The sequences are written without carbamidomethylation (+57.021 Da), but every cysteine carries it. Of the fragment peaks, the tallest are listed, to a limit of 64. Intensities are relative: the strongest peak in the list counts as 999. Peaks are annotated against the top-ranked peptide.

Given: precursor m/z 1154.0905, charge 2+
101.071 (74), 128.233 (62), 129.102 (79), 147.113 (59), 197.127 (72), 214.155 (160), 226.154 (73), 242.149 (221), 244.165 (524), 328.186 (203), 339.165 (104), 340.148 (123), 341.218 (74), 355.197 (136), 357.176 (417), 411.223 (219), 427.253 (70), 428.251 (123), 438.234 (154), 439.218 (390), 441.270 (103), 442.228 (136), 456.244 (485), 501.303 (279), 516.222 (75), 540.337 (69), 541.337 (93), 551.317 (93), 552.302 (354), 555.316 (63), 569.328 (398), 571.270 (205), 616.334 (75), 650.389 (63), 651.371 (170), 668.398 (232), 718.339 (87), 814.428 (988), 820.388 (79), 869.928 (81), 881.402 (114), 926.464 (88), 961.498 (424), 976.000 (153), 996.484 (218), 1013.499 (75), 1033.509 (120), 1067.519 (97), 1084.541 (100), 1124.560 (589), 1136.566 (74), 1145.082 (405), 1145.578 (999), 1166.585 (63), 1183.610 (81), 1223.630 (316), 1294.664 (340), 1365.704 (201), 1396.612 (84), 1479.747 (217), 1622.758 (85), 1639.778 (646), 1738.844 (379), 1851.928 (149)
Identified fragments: 147.113 is y_1 | 244.165 is y_2 | 501.303 is y_4 | 616.334 is y_5 | 814.428 is y_7 | 961.498 is y_8 | 1124.560 is y_9 | 1223.630 is y_10 | 1294.664 is y_11 | 1365.704 is y_12 | 1479.747 is y_13 | 1639.778 is y_14 | 820.388 is y_14^2 | 1738.844 is y_15 | 869.928 is y_15^2 | 1851.928 is y_16 | 926.464 is y_16^2 | 976.000 is y_17^2 | 1033.509 is y_18^2 | 242.149 is b_2 | 357.176 is b_3 | 456.244 is b_4 | 569.328 is b_5 | 668.398 is b_6 | 1013.499 is b_9 | 1084.541 is b_10 | 1183.610 is b_11 | 129.102 is y_1-H2O | 226.154 is y_2-H2O | 355.197 is y_3-H2O | 1622.758 is y_14-NH3 | 339.165 is b_3-H2O | 340.148 is b_3-NH3 | 438.234 is b_4-H2O | 439.218 is b_4-NH3 | 551.317 is b_5-H2O | 552.302 is b_5-NH3 | 650.389 is b_6-H2O | 651.371 is b_6-NH3 | 996.484 is b_9-NH3 | 1067.519 is b_10-NH3 | 1166.585 is b_11-NH3 | 101.071 is a_1 | 214.155 is a_2 | 428.251 is a_4 | 541.337 is a_5 | 1145.082 is precursor-H2O^2 | 1145.578 is precursor-NH3^2 | 328.186 is internal-LDV | 427.253 is internal-DVLV | 441.270 is internal-LDVL | 442.228 is internal-PTDK | 571.270 is internal-PTDKE
Putative peptide: QLDVLVCNAAVYFPTDKEPK
ID confidence: almost certain
Next best: none found
Formula: C104H163N25O32S
Theoretical neutral mass: 2306.1617 Da
Intensity explained: 93%
Bonds covered: 16 of 19
From protein: NADPH-protochlorophyllide oxidoreductase (AXG93_3825s1070, A0A176W842)
Position in protein: 167-186

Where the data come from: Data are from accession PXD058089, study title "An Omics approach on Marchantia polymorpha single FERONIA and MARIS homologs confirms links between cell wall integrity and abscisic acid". Source species: Marchantia polymorpha. Sample conditions: run type: fraction series; material: thallus with rhizoids; pooled conditions: Tak-1, Tak-2, Mpfer-1, Mpmri-1; extract: strong cation exchange fractionation; fraction: SCX fraction 7. The protein sample was treated with trypsin for digestion. Measured on Q Exactive Plus (HCD).